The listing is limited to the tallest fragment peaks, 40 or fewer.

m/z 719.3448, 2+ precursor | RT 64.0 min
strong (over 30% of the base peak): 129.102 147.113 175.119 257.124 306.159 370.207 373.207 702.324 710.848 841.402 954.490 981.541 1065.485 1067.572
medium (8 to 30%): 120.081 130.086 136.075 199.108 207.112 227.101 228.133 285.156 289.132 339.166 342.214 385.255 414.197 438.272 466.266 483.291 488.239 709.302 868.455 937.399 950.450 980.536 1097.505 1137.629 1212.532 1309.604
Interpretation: KPDFDAYIDPQ(+0.98)K, fairly confident
Chemical formula: C66H96N14O22
Calculated mass: 1436.6824 Da
Error: -5.1 ppm
Order not fixed by the main ion series: F4-I8, P10-Q11
Fragment annotation: 147.113 (y1), 373.207 (y3), 488.239 (y4), 1097.505 (y9), 1212.532 (y10), 1309.604 (y11), 950.450 (b8), 1065.485 (b9), 129.102 (y1-18), 130.086 (y1-17), 710.848 (parent-17^2), 120.081 (imm F), 136.075 (imm Y)

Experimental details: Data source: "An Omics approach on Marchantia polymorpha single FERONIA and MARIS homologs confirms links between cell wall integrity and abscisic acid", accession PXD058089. Derived from Marchantia polymorpha. Conditions of this sample: run type: fraction series; material: thallus with rhizoids; pooled conditions: Tak-1, Tak-2, Mpfer-1, Mpmri-1; extract: strong cation exchange fractionation; fraction: SCX fraction 7. The protein sample was treated with trypsin for digestion. Spectra from Q Exactive Plus, fragmentation method HCD.